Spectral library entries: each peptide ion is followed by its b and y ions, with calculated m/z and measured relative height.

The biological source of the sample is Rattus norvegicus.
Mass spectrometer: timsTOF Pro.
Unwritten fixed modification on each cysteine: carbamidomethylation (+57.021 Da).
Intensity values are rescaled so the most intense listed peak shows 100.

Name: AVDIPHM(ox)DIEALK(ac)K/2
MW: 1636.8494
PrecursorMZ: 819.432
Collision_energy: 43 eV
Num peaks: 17
286.140 100 b3
317.218 15 y2
399.224 44 b4
430.302 71 y3
496.277 73 b5
501.340 61 y4
630.382 48 y5
743.466 7 y6
780.371 33 b7
858.493 41 y7
895.398 33 b8
1005.529 43 y8
1137.525 23 b10
1142.587 61 y9
1208.562 47 b11
1239.640 30 y10
1321.646 44 b12

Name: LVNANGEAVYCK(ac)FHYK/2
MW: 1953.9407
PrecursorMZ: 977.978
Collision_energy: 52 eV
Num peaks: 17
310.176 78 y2
327.203 52 b3
398.240 76 b4
447.235 44 y3
512.283 57 b5
569.304 100 b6
594.303 54 y4
698.347 24 b7
764.409 44 y5
769.384 83 b8
868.452 59 b9
924.440 45 y6
1087.503 48 y7
1186.571 60 y8
1257.609 48 y9
1386.651 66 y10
1443.673 74 y11

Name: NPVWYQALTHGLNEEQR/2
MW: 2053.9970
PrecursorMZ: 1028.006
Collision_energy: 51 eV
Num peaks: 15
497.251 81 b4
561.263 45 y4
660.314 61 b5
675.306 75 y5
788.373 35 b6
845.411 47 y7
859.410 55 b7
972.494 62 b8
982.470 61 y8
1073.542 100 b9
1083.518 54 y9
1196.602 62 y10
1267.639 9 y11
1395.698 21 y12
1558.761 45 y13

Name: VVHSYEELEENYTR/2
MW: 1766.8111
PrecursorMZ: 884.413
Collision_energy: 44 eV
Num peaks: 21
276.167 14 y2
336.203 100 b3
423.235 28 b4
439.230 19 y3
553.273 65 y4
586.298 32 b5
682.315 41 y5
715.341 51 b6
811.358 34 y6
844.384 22 b7
924.442 56 y7
957.468 18 b8
1053.485 23 y8
1086.510 12 b9
1182.527 28 y9
1215.553 19 b10
1329.596 19 b11
1345.591 15 y10
1432.623 4 y11
1569.682 17 y12
1593.707 3 b13

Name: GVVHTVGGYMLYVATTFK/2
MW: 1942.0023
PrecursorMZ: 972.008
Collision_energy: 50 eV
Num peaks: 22
256.166 15 b3
294.181 81 y2
393.224 73 b4
395.229 58 y3
494.272 100 b5
496.277 65 y4
567.314 37 y5
593.341 21 b6
650.362 54 b7
666.382 42 y6
707.383 24 b8
829.445 9 y7
870.447 52 b9
942.529 8 y8
1001.487 40 b10
1114.571 18 b11
1293.655 46 y11
1350.676 52 y12
1447.740 31 b14
1449.745 9 y13
1550.792 8 y14
1687.851 45 y15

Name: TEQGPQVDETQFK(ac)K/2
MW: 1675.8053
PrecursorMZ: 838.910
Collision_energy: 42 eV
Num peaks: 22
317.218 41 y2
359.156 78 b3
416.178 22 b4
464.287 41 y3
513.230 21 b5
592.345 47 y4
641.289 36 b6
693.393 52 y5
740.357 73 b7
822.436 26 y6
855.384 21 b8
937.463 100 y7
984.427 15 b9
1036.531 43 y8
1085.475 12 b10
1164.589 16 y9
1213.533 24 b11
1261.642 28 y10
1318.664 35 y11
1360.602 5 b12
1446.722 17 y12
1530.707 8 b13

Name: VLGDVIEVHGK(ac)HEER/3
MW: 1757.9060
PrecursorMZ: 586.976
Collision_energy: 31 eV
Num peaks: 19
213.160 33 b2
304.162 20 y2
385.208 13 b4
433.204 12 y3
467.728 25 y7 2+
484.277 3 b5
517.262 23 y8 2+
570.263 15 y4
581.784 16 y9 2+
638.326 38 y10 2+
687.860 15 y11 2+
745.373 29 y12 2+
773.884 100 y13 2+
792.904 24 b14 2+
797.390 18 y6
830.426 19 y14 2+
934.449 35 y7
1033.517 4 y8
1162.560 11 y9

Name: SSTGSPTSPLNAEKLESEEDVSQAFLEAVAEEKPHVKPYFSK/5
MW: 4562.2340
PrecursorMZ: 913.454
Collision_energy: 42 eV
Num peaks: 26
420.173 60 b5
551.806 21 y9 2+
615.853 58 y10 2+
641.329 46 y5
680.375 51 y11 2+
705.305 69 b8
744.896 73 y12 2+
769.424 10 y6
780.414 61 y13 2+
800.397 40 b16 2+
802.358 61 b9
829.949 69 y14 2+
865.467 58 y15 2+
908.434 66 b18 2+
929.989 11 y16 2+
986.531 79 y17 2+
1030.469 12 b20 2+
1060.065 100 y18 2+
1080.003 10 b21 2+
1095.583 44 y19 2+
1102.604 71 y9
1203.129 50 y21 2+
1223.067 36 b24 2+
1482.735 42 y26 2+
1559.822 66 y13
1658.890 45 y14

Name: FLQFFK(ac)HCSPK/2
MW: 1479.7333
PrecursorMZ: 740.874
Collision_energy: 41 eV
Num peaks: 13
244.166 43 y2
261.160 38 b2
331.198 28 y3
389.218 61 b3
491.228 39 y4
536.287 22 b4
628.287 100 y5
798.393 49 y6
945.461 38 y7
1092.530 11 y8
1150.550 35 b8
1220.588 14 y9
1237.582 27 b9

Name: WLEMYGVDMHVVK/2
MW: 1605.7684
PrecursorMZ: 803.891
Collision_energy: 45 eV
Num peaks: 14
429.213 56 b3
482.309 36 y4
560.254 32 b4
613.349 47 y5
723.317 60 b5
728.376 51 y6
827.444 69 y7
879.407 26 b7
884.466 100 y8
1047.529 39 y9
1178.570 31 y10
1262.533 16 b10
1307.612 6 y11
1420.696 25 y12

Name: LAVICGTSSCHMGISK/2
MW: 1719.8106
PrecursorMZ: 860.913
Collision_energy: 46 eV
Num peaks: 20
234.145 60 y2
284.197 100 b3
397.281 96 b4
404.250 63 y4
535.291 64 y5
557.312 31 b5
614.333 31 b6
672.350 49 y6
715.381 57 b7
802.413 53 b8
832.380 90 y7
919.412 54 y8
1006.444 28 y9
1049.475 45 b10
1107.492 32 y10
1164.514 95 y11
1317.575 23 b12
1324.544 66 y12
1437.628 45 y13
1487.680 28 b14

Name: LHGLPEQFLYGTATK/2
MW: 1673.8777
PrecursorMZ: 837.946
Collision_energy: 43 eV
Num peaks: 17
248.160 50 y2
251.150 100 b2
308.172 62 b3
420.245 31 y4
421.256 52 b4
477.267 43 y5
640.330 46 y6
753.414 14 y7
775.410 46 b7
900.483 18 y8
922.478 41 b8
1035.562 94 b9
1198.625 24 b10
1254.636 27 y11
1255.647 31 b11
1367.721 15 y12
1424.742 29 y13

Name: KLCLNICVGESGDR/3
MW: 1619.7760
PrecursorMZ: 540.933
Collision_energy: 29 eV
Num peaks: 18
315.176 30 b5 2+
347.167 16 y3
371.718 26 b6 2+
402.217 6 b3
434.199 18 y4
440.185 15 y8 2+
501.267 47 b8 2+
515.301 8 b4
563.242 22 y5
594.299 13 b10 2+
620.263 100 y6
629.344 34 b5
719.332 35 y7
742.428 39 b6
879.362 27 y8
902.459 17 b7
1001.527 15 b8
1058.549 11 b9